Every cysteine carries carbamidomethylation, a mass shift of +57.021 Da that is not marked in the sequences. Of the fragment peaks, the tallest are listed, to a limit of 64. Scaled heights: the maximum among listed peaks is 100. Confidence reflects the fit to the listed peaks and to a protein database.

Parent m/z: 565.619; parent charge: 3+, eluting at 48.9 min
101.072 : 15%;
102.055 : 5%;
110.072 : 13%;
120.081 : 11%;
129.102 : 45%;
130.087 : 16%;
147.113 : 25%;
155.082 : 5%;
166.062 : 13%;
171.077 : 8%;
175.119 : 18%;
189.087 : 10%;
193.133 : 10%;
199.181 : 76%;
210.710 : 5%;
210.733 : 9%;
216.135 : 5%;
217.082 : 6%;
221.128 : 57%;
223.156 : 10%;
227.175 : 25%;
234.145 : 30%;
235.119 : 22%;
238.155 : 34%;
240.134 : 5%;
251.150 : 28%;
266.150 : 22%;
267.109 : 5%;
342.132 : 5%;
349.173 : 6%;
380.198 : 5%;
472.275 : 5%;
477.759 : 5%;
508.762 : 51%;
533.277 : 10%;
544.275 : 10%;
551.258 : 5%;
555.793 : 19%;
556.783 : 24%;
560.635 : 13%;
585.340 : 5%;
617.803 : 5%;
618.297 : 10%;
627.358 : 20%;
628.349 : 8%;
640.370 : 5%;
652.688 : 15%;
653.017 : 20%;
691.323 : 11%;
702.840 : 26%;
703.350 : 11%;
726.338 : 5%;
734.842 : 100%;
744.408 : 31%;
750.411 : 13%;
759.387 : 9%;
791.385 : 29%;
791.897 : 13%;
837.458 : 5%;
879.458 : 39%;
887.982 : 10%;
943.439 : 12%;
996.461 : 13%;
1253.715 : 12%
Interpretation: ILSEQKAM(+15.99)INAMDSK (good, 90%); else ILSEQKAMINAM(+15.99)DSK (speculative, 10%)
Localization is not certain.
Modified residues: oxidation on M8
Monoisotopic mass: 1693.8379 Da
Matched intensity: 41%
Protein: Citron Rho-interacting kinase (CIT, O14578)
Residues: 759-773
Protein's organism: Homo sapiens
Neutral mass: 1693.835 Da
Order not fixed by the main ion series: E4-K6, A7-N10, A11-M12
Assignments under the best match:
ion	m/z
y13++	734.842
a2	199.181
y1-H2O	129.102
y2	234.145
y14++	791.385
y13-CH4SO++	702.840
y1	147.113
b2	227.175
y1-NH3	130.087
immonium Q	101.072
y9	996.461
y12++	691.323
y11-NH3++	618.297
y14-CH4SO++	759.387
y3	349.173
y11-H2O++	617.803
y5	551.258
immonium E	102.055
y2-H2O	216.135
y13-NH3++	726.338

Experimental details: Species: Homo sapiens. Protease: trypsin. Peptides were fragmented with HCD.